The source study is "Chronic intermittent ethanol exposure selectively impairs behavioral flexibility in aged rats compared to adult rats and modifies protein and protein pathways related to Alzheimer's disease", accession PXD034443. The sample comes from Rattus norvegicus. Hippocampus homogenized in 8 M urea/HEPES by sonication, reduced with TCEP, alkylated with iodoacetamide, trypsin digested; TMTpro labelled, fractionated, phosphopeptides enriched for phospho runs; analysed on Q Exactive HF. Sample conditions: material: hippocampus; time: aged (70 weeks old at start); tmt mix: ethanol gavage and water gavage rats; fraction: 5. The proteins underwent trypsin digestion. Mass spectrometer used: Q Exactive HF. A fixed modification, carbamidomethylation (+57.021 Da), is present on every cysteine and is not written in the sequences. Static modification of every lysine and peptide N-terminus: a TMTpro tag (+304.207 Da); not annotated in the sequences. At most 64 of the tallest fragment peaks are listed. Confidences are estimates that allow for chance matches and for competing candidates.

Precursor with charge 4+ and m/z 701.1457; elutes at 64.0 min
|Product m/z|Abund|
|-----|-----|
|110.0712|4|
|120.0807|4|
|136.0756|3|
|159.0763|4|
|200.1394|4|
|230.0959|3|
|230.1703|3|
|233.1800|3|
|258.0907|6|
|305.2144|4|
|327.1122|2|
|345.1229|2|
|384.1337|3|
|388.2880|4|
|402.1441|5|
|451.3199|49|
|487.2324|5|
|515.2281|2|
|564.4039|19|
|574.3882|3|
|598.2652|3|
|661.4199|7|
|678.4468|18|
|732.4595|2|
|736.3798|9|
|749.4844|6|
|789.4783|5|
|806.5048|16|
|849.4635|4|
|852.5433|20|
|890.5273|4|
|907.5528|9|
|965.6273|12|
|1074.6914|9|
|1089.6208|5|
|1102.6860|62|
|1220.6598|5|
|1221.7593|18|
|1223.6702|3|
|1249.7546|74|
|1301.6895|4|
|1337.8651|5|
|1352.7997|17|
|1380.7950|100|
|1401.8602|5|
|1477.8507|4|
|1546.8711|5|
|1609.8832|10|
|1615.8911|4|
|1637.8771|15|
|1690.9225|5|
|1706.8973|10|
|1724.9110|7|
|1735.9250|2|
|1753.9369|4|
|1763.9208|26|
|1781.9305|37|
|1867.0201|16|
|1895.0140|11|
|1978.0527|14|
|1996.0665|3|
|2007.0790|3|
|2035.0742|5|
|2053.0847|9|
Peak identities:
- immonium H, 110.0712
- immonium F, 120.0807
- int. TG, 159.0763
- int. PC-CO, 230.0959
- int. PC, 258.0907
- cleaved tag, 305.2144
- int. PCS-H2O, 327.1122
- int. PCS, 345.1229
- int. PCSG, 402.1441
- y1, 451.3199
- int. PCSGL, 515.2281
- y2, 564.4039
- y3-NH3, 661.4199
- y3, 678.4468
- y4-NH3, 732.4595
- y4, 749.4844
- y5-NH3, 789.4783
- y5, 806.5048
- b2, 852.5433
- y6-NH3, 890.5273
- y6, 907.5528
- b3, 965.6273
- a4, 1074.6914
- b4, 1102.6860
- a5, 1221.7593
- b5, 1249.7546
- a6, 1352.7997
- b6, 1380.7950
- b7, 1477.8507
- a8, 1609.8832
- b8, 1637.8771
- b9-H2O, 1706.8973
- b9, 1724.9110
- a10, 1753.9369
- b10-H2O, 1763.9208
- b10, 1781.9305
- a11, 1867.0201
- b11, 1895.0140
- b12-H2O, 1978.0527
- b12, 1996.0665
- b13-H2O, 2035.0742
- b13, 2053.0847
Peptide matches:
1. KDIHFMPCSGLTGANLK 0.50
2. KDIHFMPCSGLTGANIK 0.50
I/L variants: identical fragment masses.
Observed mass: 2800.554 Da